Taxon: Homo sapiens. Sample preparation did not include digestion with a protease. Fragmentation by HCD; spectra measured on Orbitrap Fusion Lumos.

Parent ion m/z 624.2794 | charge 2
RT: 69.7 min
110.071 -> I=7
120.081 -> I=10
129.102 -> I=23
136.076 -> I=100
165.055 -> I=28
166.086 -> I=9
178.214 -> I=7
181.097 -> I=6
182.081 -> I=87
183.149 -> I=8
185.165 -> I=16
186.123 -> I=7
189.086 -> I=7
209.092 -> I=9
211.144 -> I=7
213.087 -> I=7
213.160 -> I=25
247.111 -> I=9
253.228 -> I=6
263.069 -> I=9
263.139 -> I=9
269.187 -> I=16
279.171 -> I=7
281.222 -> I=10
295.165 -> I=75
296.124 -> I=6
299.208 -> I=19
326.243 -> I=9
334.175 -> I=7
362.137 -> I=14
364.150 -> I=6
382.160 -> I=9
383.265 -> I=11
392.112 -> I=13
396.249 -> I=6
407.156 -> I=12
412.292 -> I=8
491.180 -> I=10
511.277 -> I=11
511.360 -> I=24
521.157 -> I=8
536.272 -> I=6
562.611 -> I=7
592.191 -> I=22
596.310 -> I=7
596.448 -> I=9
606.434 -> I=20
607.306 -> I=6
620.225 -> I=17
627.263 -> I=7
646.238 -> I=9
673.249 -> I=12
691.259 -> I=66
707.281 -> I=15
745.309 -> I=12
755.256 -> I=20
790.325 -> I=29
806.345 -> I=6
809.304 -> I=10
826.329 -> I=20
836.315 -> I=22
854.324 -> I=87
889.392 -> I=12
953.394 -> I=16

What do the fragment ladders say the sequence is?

Precursor m/z 624.2794 at 2+ works out to 1246.544 Da neutral mass.

b ladder from the N-terminus, baseline proton = 1.007:
b2 247.111: +246.104 = a gap (could be M(+15.99) + V, in either order)
b3 362.137: +115.026 = D
b4 491.180: +129.043 = E
b5 620.225: +129.045 = E
b6 691.259: +71.034 = A
b7 854.324: +163.065 = Y
b8 953.394: +99.070 = V
Last b ion to MH+ minus water: 276.15 = a gap (could be L/I + Y, in either order)

Sequence with mass gaps: [gap 246.104]DEEAYV[gap 276.15].

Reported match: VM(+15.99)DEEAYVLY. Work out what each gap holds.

VM(+15.99) weighs 246.104, for the gap of 246.104.
LY weighs 276.147, for the gap of 276.15.
The peptide's calculated mass is 1246.543 Da.

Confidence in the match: 99%
Peak identities: y1 = 182.081, y2 = 295.165, b2 = 247.111, b3 = 362.137, b4 = 491.180, b5 = 620.225, b6 = 691.259, b7 = 854.324, b8 = 953.394, b6-CH4SO = 627.263, b6-H2O = 673.249, b7-CH4SO = 790.325, b7-H2O = 836.315, b8-CH4SO = 889.392, a7 = 826.329, VL-CO internal = 185.165, VL internal = 213.160, M(+15.99)D internal = 263.069, YV internal = 263.139, AYV internal = 334.175, EAY internal = 364.150, M(+15.99)DE internal = 392.112, M(+15.99)DEE internal = 521.157, Y immonium = 136.076